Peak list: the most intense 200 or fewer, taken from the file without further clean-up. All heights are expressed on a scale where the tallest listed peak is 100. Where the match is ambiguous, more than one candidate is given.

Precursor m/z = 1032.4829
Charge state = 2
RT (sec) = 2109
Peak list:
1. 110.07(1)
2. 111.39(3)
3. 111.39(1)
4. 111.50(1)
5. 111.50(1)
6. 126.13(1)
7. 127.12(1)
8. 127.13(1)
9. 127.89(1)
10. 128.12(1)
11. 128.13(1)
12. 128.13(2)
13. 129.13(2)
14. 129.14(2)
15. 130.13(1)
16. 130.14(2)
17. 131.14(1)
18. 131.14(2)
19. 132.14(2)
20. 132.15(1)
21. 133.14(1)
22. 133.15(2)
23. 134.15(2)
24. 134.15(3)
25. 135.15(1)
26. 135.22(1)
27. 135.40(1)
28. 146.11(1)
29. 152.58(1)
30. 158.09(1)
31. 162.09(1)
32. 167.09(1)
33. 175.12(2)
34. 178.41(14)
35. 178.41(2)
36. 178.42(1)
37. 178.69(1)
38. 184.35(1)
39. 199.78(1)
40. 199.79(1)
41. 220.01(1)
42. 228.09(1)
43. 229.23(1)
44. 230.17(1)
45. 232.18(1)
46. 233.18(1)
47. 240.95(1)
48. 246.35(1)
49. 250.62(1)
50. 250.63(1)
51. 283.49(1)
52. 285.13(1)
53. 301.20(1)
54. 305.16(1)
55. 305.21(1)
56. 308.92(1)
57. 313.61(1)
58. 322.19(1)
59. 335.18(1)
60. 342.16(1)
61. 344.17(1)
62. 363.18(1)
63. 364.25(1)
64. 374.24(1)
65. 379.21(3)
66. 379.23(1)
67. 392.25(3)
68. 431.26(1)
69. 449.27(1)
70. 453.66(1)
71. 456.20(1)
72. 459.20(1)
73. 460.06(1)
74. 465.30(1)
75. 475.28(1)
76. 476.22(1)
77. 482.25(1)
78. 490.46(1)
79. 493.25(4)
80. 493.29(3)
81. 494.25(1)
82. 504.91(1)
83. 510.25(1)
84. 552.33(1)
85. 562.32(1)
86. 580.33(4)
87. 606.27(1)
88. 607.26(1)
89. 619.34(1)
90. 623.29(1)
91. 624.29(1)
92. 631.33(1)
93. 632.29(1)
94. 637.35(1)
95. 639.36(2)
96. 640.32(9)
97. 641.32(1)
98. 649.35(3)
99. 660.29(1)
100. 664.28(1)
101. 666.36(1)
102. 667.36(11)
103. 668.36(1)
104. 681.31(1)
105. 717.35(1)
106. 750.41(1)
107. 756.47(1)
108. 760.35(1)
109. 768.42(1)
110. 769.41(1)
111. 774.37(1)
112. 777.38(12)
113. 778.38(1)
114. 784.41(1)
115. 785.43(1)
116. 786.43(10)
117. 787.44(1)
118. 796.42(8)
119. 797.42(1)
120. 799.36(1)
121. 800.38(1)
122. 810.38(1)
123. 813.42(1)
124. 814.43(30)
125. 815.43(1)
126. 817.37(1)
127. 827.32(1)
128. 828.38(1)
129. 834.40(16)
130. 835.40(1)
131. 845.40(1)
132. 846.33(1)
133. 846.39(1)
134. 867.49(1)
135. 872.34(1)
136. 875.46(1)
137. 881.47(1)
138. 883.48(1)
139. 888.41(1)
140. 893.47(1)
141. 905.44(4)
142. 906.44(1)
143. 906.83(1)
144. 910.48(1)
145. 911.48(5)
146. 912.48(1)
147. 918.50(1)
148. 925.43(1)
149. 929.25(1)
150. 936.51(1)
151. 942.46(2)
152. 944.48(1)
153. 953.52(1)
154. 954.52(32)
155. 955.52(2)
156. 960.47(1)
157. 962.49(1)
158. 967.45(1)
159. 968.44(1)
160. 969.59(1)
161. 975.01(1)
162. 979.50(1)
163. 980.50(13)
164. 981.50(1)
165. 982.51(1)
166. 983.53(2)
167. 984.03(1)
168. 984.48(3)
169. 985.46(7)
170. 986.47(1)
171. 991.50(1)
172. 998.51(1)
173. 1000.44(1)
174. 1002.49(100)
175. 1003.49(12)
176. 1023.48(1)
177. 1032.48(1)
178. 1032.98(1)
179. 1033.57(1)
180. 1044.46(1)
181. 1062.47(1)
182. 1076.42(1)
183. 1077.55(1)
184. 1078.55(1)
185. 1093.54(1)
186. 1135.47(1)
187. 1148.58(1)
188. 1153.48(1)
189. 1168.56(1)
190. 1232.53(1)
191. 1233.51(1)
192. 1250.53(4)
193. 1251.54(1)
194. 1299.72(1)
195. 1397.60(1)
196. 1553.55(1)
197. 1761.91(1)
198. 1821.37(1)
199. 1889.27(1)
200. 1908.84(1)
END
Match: [+304.2071]-STSSFPC[+47.9847]PAGHFNGFR
Posterior probability: 90%
Next best: none close
Mods: a TMTpro tag on the N-terminus and trioxidation on C7
Calculated monoisotopic mass: 2062.9492 Da
Precursor mass error: +1.0 ppm
From protein: Galectin-3-binding protein (LGALS3BP, Q08380)
Residues: 555-570
Taxon: Homo sapiens
Measured neutral mass: 2062.951 Da
Peaks accounted for:
1002.49,y9
814.43,b5
834.40,y7
1003.49,y9 13C
777.38,y6
667.36,b4
786.43,a5
640.32,y5
796.42,b5-H2O
985.46,y9-NH3
911.48,b6
493.25,y4
905.44,y8
1250.53,y11
580.33,b3
392.25,b1
379.21,y3
649.35,b4-H2O
134.15,reporter
493.29,b2
175.12,y1
132.14,reporter
134.15,reporter
129.14,reporter
128.13,reporter
129.13,reporter
639.36,a4
131.14,reporter
133.15,reporter
130.14,reporter
128.13,reporter
130.13,reporter
126.13,reporter
815.43,b5 13C
133.14,reporter
817.37,y7-NH3
127.13,reporter
131.14,reporter
835.40,y7 13C
132.15,reporter
1032.48,parent^2
893.47,b6-H2O
127.12,reporter
778.38,y6 13C
135.15,reporter
510.25,internal-PAGHF
305.21,cleaved tag
1153.48,y10
476.22,y4-NH3
986.47,y9-NH3 13C
624.29,internal-PAGHFN
760.35,y6-NH3
623.29,y5-NH3
363.18,internal-PAGH
562.32,b3-H2O
322.19,y2
641.32,y5 13C
475.28,b2-H2O
1251.54,y11 13C
797.42,b5-H2O 13C
787.44,a5 13C
912.48,b6 13C
906.44,y8 13C
668.36,b4 13C
1062.47,b7
1233.51,y11-NH3
883.48,a6
1397.60,y12
552.33,a3
158.09,y1-NH3
1023.48,parent-H2O^2
465.30,a2
305.16,y2-NH3
494.25,y4 13C
1032.98,parent^2 13C
364.25,a1
888.41,y8-NH3
342.16,internal-GHF
1044.46,b7-H2O
128.12,reporter
456.20,internal-GHFN
285.13,internal-HF
110.07,immonium H

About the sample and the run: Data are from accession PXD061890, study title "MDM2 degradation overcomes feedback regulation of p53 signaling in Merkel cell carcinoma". Organism of origin: Homo sapiens. Digest: trypsin. These are HCD spectra acquired on Orbitrap Fusion Lumos.